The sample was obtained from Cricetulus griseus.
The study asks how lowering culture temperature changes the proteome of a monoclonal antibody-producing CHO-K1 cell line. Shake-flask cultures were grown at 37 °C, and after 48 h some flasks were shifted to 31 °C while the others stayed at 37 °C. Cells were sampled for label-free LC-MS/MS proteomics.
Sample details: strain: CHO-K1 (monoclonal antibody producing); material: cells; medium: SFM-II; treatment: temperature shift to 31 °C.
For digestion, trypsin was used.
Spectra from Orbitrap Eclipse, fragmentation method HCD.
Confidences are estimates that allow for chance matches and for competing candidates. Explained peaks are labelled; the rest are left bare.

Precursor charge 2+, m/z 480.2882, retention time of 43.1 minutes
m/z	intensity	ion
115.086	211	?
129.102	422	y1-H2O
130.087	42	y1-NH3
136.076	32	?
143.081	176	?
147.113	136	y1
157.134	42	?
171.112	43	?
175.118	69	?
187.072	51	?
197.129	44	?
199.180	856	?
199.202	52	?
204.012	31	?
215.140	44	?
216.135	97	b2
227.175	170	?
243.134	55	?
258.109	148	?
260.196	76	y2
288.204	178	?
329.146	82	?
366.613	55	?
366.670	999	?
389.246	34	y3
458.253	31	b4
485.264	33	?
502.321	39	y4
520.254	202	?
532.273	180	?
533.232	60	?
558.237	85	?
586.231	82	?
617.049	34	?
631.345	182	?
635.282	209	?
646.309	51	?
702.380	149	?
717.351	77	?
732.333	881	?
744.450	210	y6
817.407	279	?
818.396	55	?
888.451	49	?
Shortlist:
* SKIEIEIK, probability 0.90
PTMs: none
Precursor error: -8.4 ppm
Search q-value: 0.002
Source protein: Calcyclin-binding protein (Cacybp, A0A8C2MRA1)
Species: Cricetulus griseus
Observed mass: 958.562 Da
Order not fixed by the main ion series: S1-K2, I3-E4
Another precursor seems to contribute: AADAVEDLR [z=2] - b2 143.081, y1 175.118, b3 258.109, y2 288.204, b4 329.146, y4 532.273, y5 631.345, y6 702.380, y7 817.407